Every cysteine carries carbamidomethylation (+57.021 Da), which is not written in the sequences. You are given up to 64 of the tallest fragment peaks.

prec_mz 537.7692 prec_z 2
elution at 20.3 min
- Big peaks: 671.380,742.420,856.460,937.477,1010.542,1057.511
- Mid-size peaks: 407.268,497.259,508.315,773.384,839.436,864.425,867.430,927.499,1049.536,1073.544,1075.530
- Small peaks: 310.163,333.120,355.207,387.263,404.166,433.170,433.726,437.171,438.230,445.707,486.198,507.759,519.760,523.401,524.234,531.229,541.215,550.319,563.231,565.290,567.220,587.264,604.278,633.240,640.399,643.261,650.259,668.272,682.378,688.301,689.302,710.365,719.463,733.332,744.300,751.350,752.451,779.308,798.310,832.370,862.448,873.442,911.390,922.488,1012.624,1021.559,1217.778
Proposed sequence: M(+15.99)ANAYTFIK - 99%
Modifications: oxidation on M1
Formula: C49H75N11O14S
Precursor error: +2.1 ppm
Bonds covered: 6 of 8
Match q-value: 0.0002
Measured neutral mass: 1073.524 Da
Residues whose order the peaks leave open: F7-K9
Ion assignments: 407.268 is y3+, 508.315 is y4+, 671.380 is y5+, 742.420 is y6+, 856.460 is y7+, 927.499 is y8+, 333.120 is b3+, 404.166 is b4+, 567.220 is b5+, 668.272 is b6+, 839.436 is y7-NH3+, 604.278 is b6-CH4SO+, 650.259 is b6-H2O+, 751.350 is b7-CH4SO+, 798.310 is b7-NH3+, 864.425 is b8-CH4SO+, 911.390 is b8-NH3+

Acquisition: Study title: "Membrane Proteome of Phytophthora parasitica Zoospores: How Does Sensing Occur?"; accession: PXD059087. Source species: Phytophthora nicotianae. Experimental condition: material: zoospore flagella membrane fraction; time: zoospore stage; medium: V8 liquid medium, then 2% water agar for 7 days, zoospores released in water; extract: membrane-enriched (Mem-PER), SDS-PAGE gel band in-gel tryptic digest. Peptides were generated by digestion with trypsin. The instrument was timsTOF Pro.